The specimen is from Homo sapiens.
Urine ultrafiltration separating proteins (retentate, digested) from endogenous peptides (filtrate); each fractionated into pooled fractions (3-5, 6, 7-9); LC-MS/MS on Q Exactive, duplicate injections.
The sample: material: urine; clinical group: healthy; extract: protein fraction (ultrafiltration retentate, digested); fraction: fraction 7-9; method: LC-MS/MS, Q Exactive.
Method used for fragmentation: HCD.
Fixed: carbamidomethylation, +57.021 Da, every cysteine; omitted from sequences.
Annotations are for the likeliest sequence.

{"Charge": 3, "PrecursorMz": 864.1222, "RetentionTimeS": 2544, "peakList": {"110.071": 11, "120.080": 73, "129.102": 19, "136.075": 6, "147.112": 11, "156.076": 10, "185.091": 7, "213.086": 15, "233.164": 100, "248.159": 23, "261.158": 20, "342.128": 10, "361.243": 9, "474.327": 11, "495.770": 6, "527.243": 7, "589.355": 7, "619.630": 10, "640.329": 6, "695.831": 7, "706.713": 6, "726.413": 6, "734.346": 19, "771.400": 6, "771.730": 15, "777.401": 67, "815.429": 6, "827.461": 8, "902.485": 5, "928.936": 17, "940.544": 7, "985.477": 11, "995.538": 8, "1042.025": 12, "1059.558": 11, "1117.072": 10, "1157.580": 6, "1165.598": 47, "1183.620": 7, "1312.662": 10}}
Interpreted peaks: 110.07 immonium H | 120.08 immonium F | 129.10 y1-H2O | 147.11 y1 | 185.09 internal PD-CO | 213.09 internal PD | 233.16 a2 | 248.16 y2 | 261.16 b2 | 342.13 internal PDE | 361.24 y3 | 474.33 y4 | 527.24 internal PDEGK | 589.36 y5 | 640.33 internal PDEGKL | 726.41 y6 | 777.40 y20+++ | 827.46 y7 | 902.49 y15++ | 940.54 y8 | 1059.56 y18++ | 1117.07 y19++ | 1165.60 b10 | 1183.62 y10 | 1312.66 y11
Peptide matches:
- FLPDEGKLQHLENELTHDIITK (secure)
Elemental formula: C116H184N30O37; Calculated mass: 2589.3439 Da; Matched intensity: 78%; Bonds covered: 15 of 21; Source protein: Alpha-1-antitrypsin (SERPINA1, P01009); Order taken from the database: F1-L2, E5-K7, L8-H10, N13-E14